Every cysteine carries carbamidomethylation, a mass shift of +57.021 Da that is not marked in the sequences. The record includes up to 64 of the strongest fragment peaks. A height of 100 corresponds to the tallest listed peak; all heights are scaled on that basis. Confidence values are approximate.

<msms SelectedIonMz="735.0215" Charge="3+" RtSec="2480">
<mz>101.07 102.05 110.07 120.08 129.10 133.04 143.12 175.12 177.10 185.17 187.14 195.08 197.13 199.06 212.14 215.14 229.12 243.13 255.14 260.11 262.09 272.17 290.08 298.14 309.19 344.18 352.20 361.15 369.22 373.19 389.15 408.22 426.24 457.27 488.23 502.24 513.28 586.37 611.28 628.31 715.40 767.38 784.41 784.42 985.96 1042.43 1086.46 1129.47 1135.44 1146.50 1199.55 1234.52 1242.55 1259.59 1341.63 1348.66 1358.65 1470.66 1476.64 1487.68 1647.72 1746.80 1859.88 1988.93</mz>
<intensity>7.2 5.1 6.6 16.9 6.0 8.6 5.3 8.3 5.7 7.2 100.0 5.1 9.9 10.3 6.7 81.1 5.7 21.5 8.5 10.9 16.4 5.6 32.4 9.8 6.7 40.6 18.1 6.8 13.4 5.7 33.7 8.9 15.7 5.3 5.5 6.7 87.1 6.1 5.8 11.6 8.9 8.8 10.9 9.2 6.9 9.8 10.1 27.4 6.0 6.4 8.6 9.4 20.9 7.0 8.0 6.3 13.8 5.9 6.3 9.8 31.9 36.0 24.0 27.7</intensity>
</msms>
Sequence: TLEIVCEVLSCDRDSGPPR
Estimated confidence: 0.99
Could also be: none in contention
Modified residues: only the fixed ones | Formula: C90H151N27O33S2 | Calculated mass: 2202.0409 Da | Precursor error: +0.8 ppm | Explained intensity: 81% | Bonds covered: 15 of 18 | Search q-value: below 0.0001 | Protein match: Ropporin-1A (ROPN1, G1T8F4) | Protein positions: 137-155 | Taxon: Oryctolagus cuniculus | Order not shown by the fragments: T1-L2, S10-D12
Annotated peaks: 102.05 = immonium E | 133.04 = immonium C(cam) | 175.12 = y1 | 187.14 = a2 | 197.13 = b2-H2O | 215.14 = b2 | 243.13 = internal-LE | 255.14 = y2-NH3 | 260.11 = internal-VC | 262.09 = internal-CE-CO | 272.17 = y2 | 290.08 = internal-CE | 344.18 = b3 | 352.20 = y3-NH3 | 361.15 = internal-LSC | 369.22 = y3 | 373.19 = internal-IVC | 389.15 = internal-VCE | 426.24 = y4 | 457.27 = b4 | 513.28 = y5 | 611.28 = y6-NH3 | 628.31 = y6 | 767.38 = y7-NH3 | 784.41 = y7 | 985.96 = y17-H2O^2 | 1042.43 = y9-NH3 | 1129.47 = y10-NH3 | 1146.50 = y10 | 1242.55 = y11-NH3 | 1259.59 = y11 | 1341.63 = y12-NH3 | 1358.65 = y12 | 1470.66 = y13-NH3 | 1487.68 = y13 | 1647.72 = y14 | 1746.80 = y15 | 1859.88 = y16 | 1988.93 = y17

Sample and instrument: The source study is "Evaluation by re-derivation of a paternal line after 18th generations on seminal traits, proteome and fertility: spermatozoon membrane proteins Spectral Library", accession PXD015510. The biological material was derived from Oryctolagus cuniculus cuniculus. Recorded for this sample: strain: paternal line R; material: spermatozoa. For digestion, trypsin was used. Acquired on TripleTOF 5600.